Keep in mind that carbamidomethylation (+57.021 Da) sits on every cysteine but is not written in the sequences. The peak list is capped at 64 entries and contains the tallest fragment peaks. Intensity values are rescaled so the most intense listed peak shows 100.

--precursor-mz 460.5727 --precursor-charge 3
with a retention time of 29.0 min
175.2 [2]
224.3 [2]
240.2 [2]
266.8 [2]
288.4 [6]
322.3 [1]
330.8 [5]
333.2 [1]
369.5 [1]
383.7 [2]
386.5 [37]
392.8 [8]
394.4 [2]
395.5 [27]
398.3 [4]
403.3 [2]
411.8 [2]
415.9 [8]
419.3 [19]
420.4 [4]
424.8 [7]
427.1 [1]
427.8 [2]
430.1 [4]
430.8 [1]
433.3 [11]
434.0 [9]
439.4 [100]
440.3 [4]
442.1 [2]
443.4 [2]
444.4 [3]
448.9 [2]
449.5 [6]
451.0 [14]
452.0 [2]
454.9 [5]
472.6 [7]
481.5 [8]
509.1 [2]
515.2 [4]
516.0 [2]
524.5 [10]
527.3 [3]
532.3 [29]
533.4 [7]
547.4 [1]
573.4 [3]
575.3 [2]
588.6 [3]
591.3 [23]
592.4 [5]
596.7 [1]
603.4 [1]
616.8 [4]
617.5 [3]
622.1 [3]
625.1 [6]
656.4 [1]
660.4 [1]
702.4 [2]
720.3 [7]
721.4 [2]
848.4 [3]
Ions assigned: y1 at 175.2, y2 at 288.4, y3 at 419.3, y4 at 532.3, y5 at 660.4, y5 2+ at 330.8, y6 2+ at 395.5, y8 2+ at 524.5, y9 2+ at 588.6, y10 2+ at 616.8, b5 at 591.3, b6 at 720.3, b7 at 848.4, b7 2+ at 424.8, b8 2+ at 481.5, y7-H2O 2+ at 451.0, y6-H2O 2+ or y9-H2O 3+ at 386.5, y3 isotope at 420.4, y4 isotope at 533.4, b5 isotope at 592.4, b6 isotope at 721.4
Call: M[Oxidation]GKEEEKLMIR
How sure: 99%
PTMs: oxidation on M1 | Molecular formula: C57H102N16O19S2 | Precursor error: +1.0 ppm | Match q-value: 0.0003 | Protein: Ryanodine receptor 2 (Ryr2, E9Q401) | Residues: 2133-2143 | Taxon: Mus musculus | Observed mass: 1378.696 Da | Residues the ladder does not order: none

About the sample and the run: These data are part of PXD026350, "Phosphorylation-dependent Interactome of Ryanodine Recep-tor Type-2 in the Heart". The sample analysed here came from Mus musculus. The study maps proteins that bind the cardiac ryanodine receptor RyR2 in mouse ventricles and asks how phosphorylation at serine 2814 changes these interactions. Wild-type ventricular lysates were pulled down with anti-RyR2 antibody, IgG isotype control or beads only. Parallel anti-RyR2 pull-downs were done from wild-type, S2814A (non-phosphorylatable) and S2814D (phosphomimetic) knock-in mice. The sample: material: heart ventricle lysate; treatment: anti-RyR2 antibody. Protein cleavage by trypsin. Spectra were recorded on LTQ Orbitrap Discovery using CID fragmentation. Low-resolution MS/MS; allow 0.5 m/z on fragment masses.